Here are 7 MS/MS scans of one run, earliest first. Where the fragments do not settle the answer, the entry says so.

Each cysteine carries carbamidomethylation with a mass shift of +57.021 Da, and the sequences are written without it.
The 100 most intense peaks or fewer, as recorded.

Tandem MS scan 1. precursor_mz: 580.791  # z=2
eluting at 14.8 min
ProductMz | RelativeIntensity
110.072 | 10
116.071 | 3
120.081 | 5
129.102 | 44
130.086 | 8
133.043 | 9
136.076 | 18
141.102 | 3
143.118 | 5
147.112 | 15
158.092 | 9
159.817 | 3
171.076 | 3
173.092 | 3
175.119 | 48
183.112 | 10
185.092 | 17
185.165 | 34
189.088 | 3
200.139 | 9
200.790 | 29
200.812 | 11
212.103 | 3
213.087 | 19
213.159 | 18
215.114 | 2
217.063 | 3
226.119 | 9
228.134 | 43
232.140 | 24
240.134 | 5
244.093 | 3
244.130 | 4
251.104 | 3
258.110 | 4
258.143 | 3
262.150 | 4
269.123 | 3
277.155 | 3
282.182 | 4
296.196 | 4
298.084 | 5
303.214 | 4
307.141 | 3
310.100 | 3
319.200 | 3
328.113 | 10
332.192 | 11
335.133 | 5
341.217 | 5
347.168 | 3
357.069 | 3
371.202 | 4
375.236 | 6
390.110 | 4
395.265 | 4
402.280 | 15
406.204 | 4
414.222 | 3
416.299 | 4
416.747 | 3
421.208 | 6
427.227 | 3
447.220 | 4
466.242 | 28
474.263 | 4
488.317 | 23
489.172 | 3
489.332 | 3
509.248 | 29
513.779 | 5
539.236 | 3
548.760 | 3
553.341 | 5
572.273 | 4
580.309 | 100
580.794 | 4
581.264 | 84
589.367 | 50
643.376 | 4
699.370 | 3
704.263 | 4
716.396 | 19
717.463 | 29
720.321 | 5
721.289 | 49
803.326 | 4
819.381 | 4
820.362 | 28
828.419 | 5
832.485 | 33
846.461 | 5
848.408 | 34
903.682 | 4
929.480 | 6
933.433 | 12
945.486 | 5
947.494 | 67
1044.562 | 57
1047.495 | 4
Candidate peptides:
#1 INLVCNN[Deamidated]GQK (prob. 0.99)
PTMs: deamidation on N7
Explained intensity: 20%
Marked peaks: 147.112: y1, 332.192: y3, 447.220: y4, 721.289: y6, 820.362: y7, 933.433: y8, 1047.495: y9, 228.134: b2, 341.217: b3, 129.102: y1-18, 130.086: y1-17, 258.143: y2-17, 704.263: y6-17, 803.326: y7-17, 200.139: a2, 572.273: precursor-17(2+), 133.043: imm C(cam)

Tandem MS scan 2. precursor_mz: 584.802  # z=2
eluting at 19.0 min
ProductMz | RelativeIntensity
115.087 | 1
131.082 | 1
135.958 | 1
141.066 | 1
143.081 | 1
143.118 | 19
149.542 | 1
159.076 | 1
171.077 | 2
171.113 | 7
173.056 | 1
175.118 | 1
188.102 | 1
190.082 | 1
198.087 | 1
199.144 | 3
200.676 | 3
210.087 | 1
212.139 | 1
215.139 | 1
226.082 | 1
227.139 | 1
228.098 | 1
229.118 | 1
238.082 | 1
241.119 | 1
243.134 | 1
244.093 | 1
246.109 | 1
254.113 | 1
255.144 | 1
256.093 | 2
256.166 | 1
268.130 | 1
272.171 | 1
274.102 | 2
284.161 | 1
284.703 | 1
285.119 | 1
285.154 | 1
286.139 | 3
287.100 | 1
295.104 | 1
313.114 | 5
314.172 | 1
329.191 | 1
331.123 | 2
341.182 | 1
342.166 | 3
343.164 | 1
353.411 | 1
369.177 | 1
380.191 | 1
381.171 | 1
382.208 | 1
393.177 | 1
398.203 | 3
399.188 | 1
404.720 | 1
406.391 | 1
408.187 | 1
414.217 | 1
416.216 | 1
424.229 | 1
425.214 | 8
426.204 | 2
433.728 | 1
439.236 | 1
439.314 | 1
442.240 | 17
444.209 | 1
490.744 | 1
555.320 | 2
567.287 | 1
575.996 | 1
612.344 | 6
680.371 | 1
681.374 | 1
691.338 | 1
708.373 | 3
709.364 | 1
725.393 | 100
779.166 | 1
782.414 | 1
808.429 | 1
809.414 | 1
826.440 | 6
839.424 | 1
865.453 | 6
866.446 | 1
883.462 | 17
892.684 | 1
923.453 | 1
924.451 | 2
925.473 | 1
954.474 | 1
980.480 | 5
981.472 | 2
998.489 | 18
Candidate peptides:
#1 GLDGTP[Oxidation]GLP[Oxidation]GPR (prob. 0.75)
Marked peaks: 175.118: y1, 272.171: y2, 329.191: y3, 442.240: y4, 555.320: y5, 612.344: y6, 725.393: y7, 826.440: y8, 883.462: y9, 998.489: y10, 171.113: b2, 286.139: b3, 343.164: b4, 444.209: b5, 255.144: y2-17, 424.229: y4-18, 425.214: y4-17, 708.373: y7-17, 808.429: y8-18, 809.414: y8-17, 404.720: y8-18(2+), 865.453: y9-18, 980.480: y10-18, 490.744: y10-18(2+), 268.130: b3-18, 143.118: a2, 416.216: a5, 131.082: internal GT-28, 141.066: internal GT-18, 143.081: internal P[Oxidation]G-28, 159.076: internal GT, 171.077: internal P[Oxidation]G, 173.056: internal DG, 199.144: internal LP[Oxidation]-28, 227.139: internal LP[Oxidation], 229.118: internal LD, 256.093: internal DGT-18, 274.102: internal DGT, 284.161: internal P[Oxidation]GL, 341.182: internal GLP[Oxidation]G

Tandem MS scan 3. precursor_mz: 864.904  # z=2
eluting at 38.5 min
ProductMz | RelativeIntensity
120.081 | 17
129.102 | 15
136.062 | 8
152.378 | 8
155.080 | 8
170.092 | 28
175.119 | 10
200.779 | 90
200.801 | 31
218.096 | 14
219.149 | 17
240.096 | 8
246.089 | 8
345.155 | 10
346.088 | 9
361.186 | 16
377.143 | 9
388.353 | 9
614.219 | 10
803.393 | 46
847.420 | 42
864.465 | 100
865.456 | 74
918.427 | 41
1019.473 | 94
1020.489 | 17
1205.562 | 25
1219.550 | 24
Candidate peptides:
#1 FVNYWTN[Deamidated]GASTTNPR (prob. 0.90)
PTMs: deamidation on N7
Explained intensity: 34%
Protein match: Uncharacterized protein LOC725164 isoform X1 (LOC725164, A0A7M7GPA9)
Marked peaks: 175.119: y1, 803.393: y8, 918.427: y9, 1019.473: y10, 1205.562: y11, 361.186: b3, 219.149: a2, 120.081: imm F

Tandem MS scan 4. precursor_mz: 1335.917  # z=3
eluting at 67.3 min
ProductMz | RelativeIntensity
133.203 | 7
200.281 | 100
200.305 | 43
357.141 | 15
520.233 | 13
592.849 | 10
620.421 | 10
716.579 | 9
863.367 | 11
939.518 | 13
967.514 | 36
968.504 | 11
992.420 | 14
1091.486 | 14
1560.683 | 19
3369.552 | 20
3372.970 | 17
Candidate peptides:
#1 RTEEAGPLISGDDDAVDTGEGTEEPGSDIVEDEVEESR via the M+1 peak (prob. 0.60)
Marked peaks: 520.233: y4, 863.367: y7, 992.420: y8, 1091.486: y9, 1560.683: y14, 967.514: b9, 939.518: a9, 357.141: internal PGSD

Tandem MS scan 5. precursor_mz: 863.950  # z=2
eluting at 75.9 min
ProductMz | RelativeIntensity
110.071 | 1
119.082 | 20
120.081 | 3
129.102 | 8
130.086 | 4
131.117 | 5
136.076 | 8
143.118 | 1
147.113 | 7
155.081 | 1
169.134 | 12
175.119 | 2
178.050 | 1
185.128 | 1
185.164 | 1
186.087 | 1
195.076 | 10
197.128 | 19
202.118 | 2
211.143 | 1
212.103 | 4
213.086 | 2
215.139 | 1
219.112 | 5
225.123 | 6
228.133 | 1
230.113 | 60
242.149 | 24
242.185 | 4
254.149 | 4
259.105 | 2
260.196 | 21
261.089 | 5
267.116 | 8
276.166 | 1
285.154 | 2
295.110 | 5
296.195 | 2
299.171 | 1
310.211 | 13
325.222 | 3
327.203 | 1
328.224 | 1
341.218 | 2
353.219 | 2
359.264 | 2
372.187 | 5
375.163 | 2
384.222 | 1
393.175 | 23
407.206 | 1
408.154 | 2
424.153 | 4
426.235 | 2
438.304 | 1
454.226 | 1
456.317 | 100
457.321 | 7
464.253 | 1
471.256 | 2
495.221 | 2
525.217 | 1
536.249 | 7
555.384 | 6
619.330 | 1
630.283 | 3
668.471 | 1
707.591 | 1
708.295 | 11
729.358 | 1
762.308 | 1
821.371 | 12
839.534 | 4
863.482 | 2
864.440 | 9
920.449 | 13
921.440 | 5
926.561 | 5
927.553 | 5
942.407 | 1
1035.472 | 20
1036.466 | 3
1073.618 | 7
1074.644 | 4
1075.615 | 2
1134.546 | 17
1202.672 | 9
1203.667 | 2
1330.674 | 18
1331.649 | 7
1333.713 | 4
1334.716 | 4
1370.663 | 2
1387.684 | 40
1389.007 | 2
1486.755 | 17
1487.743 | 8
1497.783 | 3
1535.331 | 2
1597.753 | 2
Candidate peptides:
#1 TQYMEFSGNLVPVLK via the M+1 peak (prob. 0.99)
PTMs: none
Explained intensity: 53%
Protein match: Microtubule-associated protein futsch isoform X1 (LOC409051, A0A7M7L2Y3)
Marked peaks: 147.113: y1, 260.196: y2, 359.264: y3, 456.317: y4, 555.384: y5, 668.471: y6, 839.534: y8, 926.561: y9, 1202.672: y11, 1333.713: y12, 230.113: b2, 393.175: b3, 129.102: y1-18, 130.086: y1-17, 242.185: y2-18, 438.304: y4-18, 212.103: b2-18, 213.086: b2-17, 375.163: b3-18, 202.118: a2, 169.134: internal VP-28, 197.128: internal VP, 228.133: internal NL, 259.105: internal SGN, 261.089: internal ME, 267.116: internal YM-28, 285.154: internal GNL, 295.110: internal YM, 296.195: internal VPV, 310.211: internal LVP, 327.203: internal NLV, 372.187: internal SGNL, 384.222: internal GNLV, 408.154: internal MEF, 424.153: internal YME, 120.081: imm F, 136.076: imm Y, 457.321: y4 iso1, 1203.667: y11 iso1, 1334.716: y12 iso1

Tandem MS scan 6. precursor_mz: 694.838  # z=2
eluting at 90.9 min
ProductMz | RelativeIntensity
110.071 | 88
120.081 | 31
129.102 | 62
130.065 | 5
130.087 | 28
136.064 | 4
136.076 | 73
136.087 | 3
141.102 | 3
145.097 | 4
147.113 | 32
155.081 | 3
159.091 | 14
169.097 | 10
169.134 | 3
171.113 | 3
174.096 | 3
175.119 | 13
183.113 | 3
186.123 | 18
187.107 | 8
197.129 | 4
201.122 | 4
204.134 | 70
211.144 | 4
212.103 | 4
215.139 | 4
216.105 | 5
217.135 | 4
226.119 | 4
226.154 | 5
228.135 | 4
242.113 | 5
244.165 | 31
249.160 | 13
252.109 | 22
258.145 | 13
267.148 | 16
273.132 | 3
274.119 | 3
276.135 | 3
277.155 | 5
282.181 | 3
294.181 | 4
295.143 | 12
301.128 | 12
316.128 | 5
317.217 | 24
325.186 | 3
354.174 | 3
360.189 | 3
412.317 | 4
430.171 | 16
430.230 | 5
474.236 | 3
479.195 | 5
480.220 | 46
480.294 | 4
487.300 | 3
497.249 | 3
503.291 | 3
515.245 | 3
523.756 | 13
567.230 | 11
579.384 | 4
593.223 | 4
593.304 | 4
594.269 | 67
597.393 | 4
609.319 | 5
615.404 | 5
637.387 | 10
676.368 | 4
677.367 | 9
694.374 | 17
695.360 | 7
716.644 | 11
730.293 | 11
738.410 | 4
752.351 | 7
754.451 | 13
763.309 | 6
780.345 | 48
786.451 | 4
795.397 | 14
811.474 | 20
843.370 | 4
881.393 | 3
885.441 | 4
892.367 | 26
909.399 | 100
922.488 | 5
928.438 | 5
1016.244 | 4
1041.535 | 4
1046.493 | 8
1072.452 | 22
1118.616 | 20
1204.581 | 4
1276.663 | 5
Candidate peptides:
#1 LM[Oxidation]VHN[Ammonia-loss]WEYLGK (prob. 0.45)
Marked peaks: 147.113: y1, 204.134: y2, 317.217: y3, 609.319: y5, 795.397: y6, 515.245: y8(2+), 360.189: b3, 497.249: b4, 594.269: b5, 780.345: b6, 909.399: b7, 1072.452: b8, 129.102: y1-18, 130.087: y1-17, 186.123: y2-18, 187.107: y2-17, 197.129: b2-64, 763.309: b6-17, 892.367: b7-17, 752.351: a6, 881.393: a7, 171.113: internal LG, 249.160: internal YL-28, 277.155: internal YL, 316.128: internal WE, 110.071: imm H, 136.076: imm Y, 159.091: imm W

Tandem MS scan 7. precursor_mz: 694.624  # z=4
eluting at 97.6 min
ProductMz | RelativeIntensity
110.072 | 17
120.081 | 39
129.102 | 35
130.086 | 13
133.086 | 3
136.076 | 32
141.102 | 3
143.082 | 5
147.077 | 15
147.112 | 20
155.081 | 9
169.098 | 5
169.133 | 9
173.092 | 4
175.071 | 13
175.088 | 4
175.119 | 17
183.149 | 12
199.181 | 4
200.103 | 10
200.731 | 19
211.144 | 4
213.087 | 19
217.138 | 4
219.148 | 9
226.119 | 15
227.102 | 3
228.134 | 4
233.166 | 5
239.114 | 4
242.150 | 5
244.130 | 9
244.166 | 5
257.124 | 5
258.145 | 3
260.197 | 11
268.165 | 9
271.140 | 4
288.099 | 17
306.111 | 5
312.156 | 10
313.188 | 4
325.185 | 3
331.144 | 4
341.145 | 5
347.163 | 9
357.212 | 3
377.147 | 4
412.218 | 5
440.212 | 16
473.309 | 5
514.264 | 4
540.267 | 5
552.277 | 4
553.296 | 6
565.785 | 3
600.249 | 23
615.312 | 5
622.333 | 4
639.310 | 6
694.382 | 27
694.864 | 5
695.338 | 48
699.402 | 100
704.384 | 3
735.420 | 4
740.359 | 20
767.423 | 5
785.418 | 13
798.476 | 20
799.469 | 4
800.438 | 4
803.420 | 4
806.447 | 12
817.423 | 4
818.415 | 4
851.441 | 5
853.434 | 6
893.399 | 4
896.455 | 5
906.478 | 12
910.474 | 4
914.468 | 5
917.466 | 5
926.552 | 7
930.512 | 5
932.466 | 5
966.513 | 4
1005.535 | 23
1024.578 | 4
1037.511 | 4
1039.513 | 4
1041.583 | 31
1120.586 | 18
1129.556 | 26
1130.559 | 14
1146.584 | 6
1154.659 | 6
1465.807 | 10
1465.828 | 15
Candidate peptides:
#1 SSMAQALQTHGVVPDVIDKVPENVLK (prob. 0.90)
PTMs: none
Explained intensity: 37%
Protein match: Protein D2 isoform X1 (408516, A0A7M7IWK8)
Cleavage: one end was not made by the enzyme
Marked peaks: 147.112: y1, 260.197: y2, 473.309: y4, 699.402: y6, 798.476: y7, 926.552: y8, 1041.583: y9, 1154.659: y10, 1465.828: y13, 800.438: y22(3+), 175.071: b2, 306.111: b3, 377.147: b4, 129.102: y1-18, 130.086: y1-17, 1024.578: y9-17, 288.099: b3-18, 147.077: a2, 271.140: internal AQA, 312.156: internal VPD, 313.188: internal QAL, 331.144: internal MAQ, 341.145: internal PEN, 357.212: internal IDK, 440.212: internal VPEN, 540.267: internal PDVID, 553.296: internal PENVL, 110.072: imm H

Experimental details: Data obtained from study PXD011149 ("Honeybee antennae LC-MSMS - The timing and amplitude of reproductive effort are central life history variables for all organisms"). Organism: Apis mellifera. Nurse bee antennae homogenized in liquid nitrogen, urea/thiourea/CHAPS lysis, trypsin digestion, high pH reversed-phase fractionation into 7 fractions; nano-LC-MS/MS on Q Exactive HF with EASY-nLC 1200; label-free quantification in PEAKS. Proteins were digested with trypsin.